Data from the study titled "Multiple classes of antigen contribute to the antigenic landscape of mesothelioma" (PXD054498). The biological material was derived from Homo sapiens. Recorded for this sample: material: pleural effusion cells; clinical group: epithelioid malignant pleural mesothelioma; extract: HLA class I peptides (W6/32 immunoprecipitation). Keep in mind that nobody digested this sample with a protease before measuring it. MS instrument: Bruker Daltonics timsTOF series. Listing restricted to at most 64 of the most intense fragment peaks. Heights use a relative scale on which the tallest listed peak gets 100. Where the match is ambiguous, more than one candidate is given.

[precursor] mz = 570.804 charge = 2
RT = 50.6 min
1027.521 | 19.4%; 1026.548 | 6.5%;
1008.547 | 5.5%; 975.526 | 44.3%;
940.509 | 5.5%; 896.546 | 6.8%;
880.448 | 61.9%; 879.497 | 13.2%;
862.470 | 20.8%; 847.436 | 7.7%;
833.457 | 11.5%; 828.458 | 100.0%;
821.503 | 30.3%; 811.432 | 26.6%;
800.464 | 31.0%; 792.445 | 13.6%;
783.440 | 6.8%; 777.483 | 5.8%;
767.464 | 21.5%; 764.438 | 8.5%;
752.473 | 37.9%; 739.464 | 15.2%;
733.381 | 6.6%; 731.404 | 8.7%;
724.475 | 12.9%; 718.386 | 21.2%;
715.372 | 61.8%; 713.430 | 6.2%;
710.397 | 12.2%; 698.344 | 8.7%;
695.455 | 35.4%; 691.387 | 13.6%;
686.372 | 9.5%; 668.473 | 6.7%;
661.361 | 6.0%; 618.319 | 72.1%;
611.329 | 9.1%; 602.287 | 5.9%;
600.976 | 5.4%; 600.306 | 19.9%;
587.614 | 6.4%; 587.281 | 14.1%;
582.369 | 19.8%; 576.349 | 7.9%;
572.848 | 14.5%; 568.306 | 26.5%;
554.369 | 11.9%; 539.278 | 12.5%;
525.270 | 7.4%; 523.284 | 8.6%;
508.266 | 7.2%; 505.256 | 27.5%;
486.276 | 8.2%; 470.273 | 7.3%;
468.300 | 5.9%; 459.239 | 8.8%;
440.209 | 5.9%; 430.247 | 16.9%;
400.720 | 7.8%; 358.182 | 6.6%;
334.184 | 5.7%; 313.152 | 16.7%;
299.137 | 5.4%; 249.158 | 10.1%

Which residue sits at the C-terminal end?
F, that is, phenylalanine.

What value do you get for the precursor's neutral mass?
1139.593 Da [(m/z − 1.00728) × 2].

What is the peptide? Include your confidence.
LFKNDPLFF 0.99

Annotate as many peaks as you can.
828.458 -> b(7); 618.319 -> b(5); 880.448 -> y(7); 715.372 -> b(6); 975.526 -> b(8); 800.464 -> a(7); 505.256 -> y(8)-18^2; 811.432 -> b(7)-17; 600.306 -> b(5)-18; 1027.521 -> y(8); 313.152 -> y(2); 698.344 -> b(6)-17; 523.284 -> y(4); 486.276 -> b(4)-17; 358.182 -> b(6)^2; 440.209 -> int. NDPL

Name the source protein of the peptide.
Serine beta-lactamase-like protein LACTB, mitochondrial (LACTB, P83111), residues 307 to 315.